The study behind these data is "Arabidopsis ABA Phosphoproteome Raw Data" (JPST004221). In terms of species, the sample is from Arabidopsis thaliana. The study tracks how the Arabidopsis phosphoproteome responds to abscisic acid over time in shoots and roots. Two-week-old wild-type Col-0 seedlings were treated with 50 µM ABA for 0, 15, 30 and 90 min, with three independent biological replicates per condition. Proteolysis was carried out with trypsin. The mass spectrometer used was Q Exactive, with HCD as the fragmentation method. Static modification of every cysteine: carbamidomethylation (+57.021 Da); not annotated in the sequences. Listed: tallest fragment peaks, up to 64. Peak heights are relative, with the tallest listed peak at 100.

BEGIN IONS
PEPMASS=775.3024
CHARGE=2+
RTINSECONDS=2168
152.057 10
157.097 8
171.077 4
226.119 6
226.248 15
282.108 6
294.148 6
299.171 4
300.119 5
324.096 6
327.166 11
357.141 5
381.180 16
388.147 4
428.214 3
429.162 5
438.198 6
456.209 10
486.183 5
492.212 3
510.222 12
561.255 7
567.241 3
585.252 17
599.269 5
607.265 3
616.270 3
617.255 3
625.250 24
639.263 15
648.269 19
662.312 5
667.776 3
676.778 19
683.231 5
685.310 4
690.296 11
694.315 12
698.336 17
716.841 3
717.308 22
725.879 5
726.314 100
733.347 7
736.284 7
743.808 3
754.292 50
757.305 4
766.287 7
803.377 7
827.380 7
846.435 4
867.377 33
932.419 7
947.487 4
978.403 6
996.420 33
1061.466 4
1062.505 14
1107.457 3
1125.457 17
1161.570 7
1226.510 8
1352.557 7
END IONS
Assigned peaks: 294.148 y2 +M[+15.9949]K | 381.180 y3 +S | 510.222 y4 +E | 625.250 y5 +D | 754.292 y6 +E | 867.377 y7 +I | 996.420 y8 +E | 1125.457 y9 +E | 1226.510 y10 +T | 157.097 b2 +VG | 324.096 b3 +S[+79.9663] | 683.231 b6 +TEE | 492.212 y4-H2O | 561.255 y5-CH4SO | 690.296 y6-CH4SO | 736.284 y6-H2O | 803.377 y7-CH4SO | 932.419 y8-CH4SO | 978.403 y8-H2O | 1061.466 y9-CH4SO | 1107.457 y9-H2O | 648.269 y11-H3PO4++ | 1352.557 y12-H3PO4 | 676.778 y12-H3PO4++ | 226.119 b3-H3PO4 | 327.166 b4-H3PO4 | 456.209 b5-H3PO4 | 585.252 b6-H3PO4 | 698.336 b7-H3PO4 | 827.380 b8-H3PO4 | 726.314 prec-H3PO4++
Assignment: VGS[+79.9663]TEEIEDESM[+15.9949]K
Certainty: confident, 99%
Mods: phosphorylation on S3 and oxidation on M12; Molecular formula: C58H97N14O31PS; Theoretical neutral mass: 1548.5903 Da; Mass error: -0.0 ppm; Bond coverage: 10 of 12; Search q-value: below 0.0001; Precursor neutral mass: 1548.590 Da; Residues whose order the peaks leave open: V1-G2, M12-K13